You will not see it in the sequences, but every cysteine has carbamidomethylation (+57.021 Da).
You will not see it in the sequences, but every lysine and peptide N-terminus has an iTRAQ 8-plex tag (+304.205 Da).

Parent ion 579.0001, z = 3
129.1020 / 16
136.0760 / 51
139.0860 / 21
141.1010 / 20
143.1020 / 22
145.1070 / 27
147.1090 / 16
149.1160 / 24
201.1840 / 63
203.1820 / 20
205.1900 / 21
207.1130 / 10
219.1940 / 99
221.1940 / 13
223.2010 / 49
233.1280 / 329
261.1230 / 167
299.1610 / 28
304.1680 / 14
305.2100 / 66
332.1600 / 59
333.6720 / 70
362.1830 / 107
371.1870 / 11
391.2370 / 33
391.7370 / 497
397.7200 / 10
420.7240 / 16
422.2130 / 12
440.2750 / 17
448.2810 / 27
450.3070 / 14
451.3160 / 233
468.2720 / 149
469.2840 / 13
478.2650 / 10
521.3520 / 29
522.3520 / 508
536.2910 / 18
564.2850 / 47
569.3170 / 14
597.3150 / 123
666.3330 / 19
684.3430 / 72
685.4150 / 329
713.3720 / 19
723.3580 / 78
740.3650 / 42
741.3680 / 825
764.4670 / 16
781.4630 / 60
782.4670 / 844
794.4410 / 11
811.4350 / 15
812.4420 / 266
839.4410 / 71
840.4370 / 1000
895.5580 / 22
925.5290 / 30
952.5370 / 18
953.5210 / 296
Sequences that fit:
1) YESGVIPYAK, 99%
Elemental formula: C67[13C]14H127N17[15N]2O22
Calculated monoisotopic mass: 1733.9813 Da
Error: -1.7 ppm
Share of listed intensity explained: 85%
Source protein: Ribulose bisphosphate carboxylase large chain (rbcL, Q9TK52)
Organism: Phaeodactylum tricornutum
Residues whose order the peaks leave open: none
Peaks accounted for:
129.1020 / 16 <?>
136.0760 / 51 <imm(Y)>
139.0860 / 21 <?>
141.1010 / 20 <?>
143.1020 / 22 <?>
145.1070 / 27 <?>
147.1090 / 16 <?>
149.1160 / 24 <?>
201.1840 / 63 <?>
203.1820 / 20 <?>
205.1900 / 21 <?>
207.1130 / 10 <?>
219.1940 / 99 <?>
221.1940 / 13 <?>
223.2010 / 49 <?>
233.1280 / 329 <internal-PY-CO>
261.1230 / 167 <internal-PY>
299.1610 / 28 <?>
304.1680 / 14 <?>
305.2100 / 66 <whole tag>
332.1600 / 59 <internal-PYA>
333.6720 / 70 <?>
362.1830 / 107 <?>
371.1870 / 11 <?>
391.2370 / 33 <?>
391.7370 / 497 <y4++>
397.7200 / 10 <?>
420.7240 / 16 <?>
422.2130 / 12 <?>
440.2750 / 17 <a1+>
448.2810 / 27 <y5++>
450.3070 / 14 <?>
451.3160 / 233 <y1+>
468.2720 / 149 <b1+>
469.2840 / 13 <?>
478.2650 / 10 <?>
521.3520 / 29 <?>
522.3520 / 508 <y2+>
536.2910 / 18 <?>
564.2850 / 47 <?>
569.3170 / 14 <a2+>
597.3150 / 123 <b2+>
666.3330 / 19 <b3-H2O+>
684.3430 / 72 <b3+>
685.4150 / 329 <y3+>
713.3720 / 19 <a4+>
723.3580 / 78 <b4-H2O+>
740.3650 / 42 <?>
741.3680 / 825 <b4+>
764.4670 / 16 <?>
781.4630 / 60 <?>
782.4670 / 844 <y4+>
794.4410 / 11 <?>
811.4350 / 15 <?>
812.4420 / 266 <a5+>
839.4410 / 71 <?>
840.4370 / 1000 <b5+>
895.5580 / 22 <y5+>
925.5290 / 30 <a6+>
952.5370 / 18 <?>
953.5210 / 296 <b6+>

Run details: Source organism: Phaeodactylum tricornutum. Experimental condition: material: cells. Digestion enzyme: trypsin. The mass spectrometer was LTQ Orbitrap Velos.